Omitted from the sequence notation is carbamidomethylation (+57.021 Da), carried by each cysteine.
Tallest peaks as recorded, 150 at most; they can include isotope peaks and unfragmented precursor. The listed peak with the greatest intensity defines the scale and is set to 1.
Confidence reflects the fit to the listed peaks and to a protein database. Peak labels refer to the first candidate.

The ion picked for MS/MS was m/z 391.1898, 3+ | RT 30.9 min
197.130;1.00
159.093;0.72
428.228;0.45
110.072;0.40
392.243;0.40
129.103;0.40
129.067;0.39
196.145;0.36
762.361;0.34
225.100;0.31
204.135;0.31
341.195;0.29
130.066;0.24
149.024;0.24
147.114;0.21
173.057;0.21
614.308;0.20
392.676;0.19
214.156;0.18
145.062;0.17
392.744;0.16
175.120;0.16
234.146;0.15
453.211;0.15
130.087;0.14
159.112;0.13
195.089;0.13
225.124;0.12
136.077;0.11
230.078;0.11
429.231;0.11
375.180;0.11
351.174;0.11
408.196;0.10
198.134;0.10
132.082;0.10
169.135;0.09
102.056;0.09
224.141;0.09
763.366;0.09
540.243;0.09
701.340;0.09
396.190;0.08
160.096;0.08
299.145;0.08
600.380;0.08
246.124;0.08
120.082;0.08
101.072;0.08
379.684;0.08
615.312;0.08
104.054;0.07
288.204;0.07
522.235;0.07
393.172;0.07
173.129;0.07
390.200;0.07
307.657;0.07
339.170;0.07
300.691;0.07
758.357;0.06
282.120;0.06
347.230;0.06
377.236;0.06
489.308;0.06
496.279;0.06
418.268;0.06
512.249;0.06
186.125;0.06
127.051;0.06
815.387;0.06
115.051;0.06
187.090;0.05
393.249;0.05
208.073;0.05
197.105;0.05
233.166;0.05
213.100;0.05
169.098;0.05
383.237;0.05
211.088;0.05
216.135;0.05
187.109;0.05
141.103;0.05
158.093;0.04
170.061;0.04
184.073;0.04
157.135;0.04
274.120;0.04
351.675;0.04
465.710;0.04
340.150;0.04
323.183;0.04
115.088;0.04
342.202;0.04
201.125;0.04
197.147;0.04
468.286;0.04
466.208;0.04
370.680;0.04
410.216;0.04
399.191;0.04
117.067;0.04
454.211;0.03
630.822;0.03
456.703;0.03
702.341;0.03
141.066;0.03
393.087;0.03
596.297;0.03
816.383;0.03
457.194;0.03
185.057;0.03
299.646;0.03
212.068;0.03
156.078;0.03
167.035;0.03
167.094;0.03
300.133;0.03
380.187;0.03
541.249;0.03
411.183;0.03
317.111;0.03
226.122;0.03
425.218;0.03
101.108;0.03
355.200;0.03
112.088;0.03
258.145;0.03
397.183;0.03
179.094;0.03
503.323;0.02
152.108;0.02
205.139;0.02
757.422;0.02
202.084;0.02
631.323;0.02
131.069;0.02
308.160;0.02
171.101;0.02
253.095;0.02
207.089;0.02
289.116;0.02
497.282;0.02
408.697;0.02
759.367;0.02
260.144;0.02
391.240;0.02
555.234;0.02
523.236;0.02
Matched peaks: 147.11: y1; 204.14: y2; 341.20: y3; 171.10: y3++; 428.23: y4; 614.31: y5; 307.66: y5++; 701.34: y6; 351.17: y6++; 758.36: y7; 379.68: y7++; 815.39: y8; 408.20: y8++; 465.71: y9++; 129.10: y1-H2O; 130.09: y1-NH3; 186.13: y2-H2O; 187.11: y2-NH3; 323.18: y3-H2O; 410.22: y4-H2O; 596.30: y5-H2O; 299.15: y5-NH3++; 370.68: y7-H2O++; 399.19: y8-H2O++; 456.70: y9-H2O++; 457.19: y9-NH3++; 224.14: b2-H2O; 225.12: b2-NH3; 339.17: b3-H2O; 340.15: b3-NH3; 396.19: b4-H2O; 453.21: b5-H2O; 540.24: b6-H2O; 101.07: a1; 214.16: a2; 184.07: internal GGS-H2O; 202.08: internal GGS; 230.08: internal DGG; 282.12: internal SHG; 317.11: internal DGGS; 393.17: internal WSH-H2O; 411.18: internal WSH; 101.11: K immonium; 110.07: H immonium; 159.09: W immonium; 160.10: W immonium isotope; 205.14: y2 isotope; 299.65: y5-NH3++ isotope; 308.16: y5++ isotope; 342.20: y3 isotope; 351.68: y6++ isotope; 380.19: y7++ isotope; 408.70: y8++ isotope; 429.23: y4 isotope; 454.21: b5-H2O isotope; 466.21: y9++ isotope; 541.25: b6-H2O isotope; 615.31: y5 isotope; 702.34: y6 isotope; 759.37: y7 isotope; 816.38: y8 isotope
What it could be: {"QIDGGSWSHGK": "very high"}
Modifications: none
Precursor error: +4.9 ppm
Share of listed intensity explained: 43%
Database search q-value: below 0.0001
Protein match: Succinate dehydrogenase assembly factor 3, mitochondrial (SDH7, Q59L89)
Position in protein: 80-90
Species: Candida albicans
Order taken from the database: Q1-I2

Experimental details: Sample origin: Candida albicans. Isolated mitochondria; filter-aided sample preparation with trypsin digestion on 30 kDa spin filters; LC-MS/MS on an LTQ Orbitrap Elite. Experimental condition: material: isolated mitochondria; extract: FASP trypsin digest. Digestion enzyme: trypsin. The instrument in this experiment was LTQ Orbitrap Elite; ions were fragmented by HCD.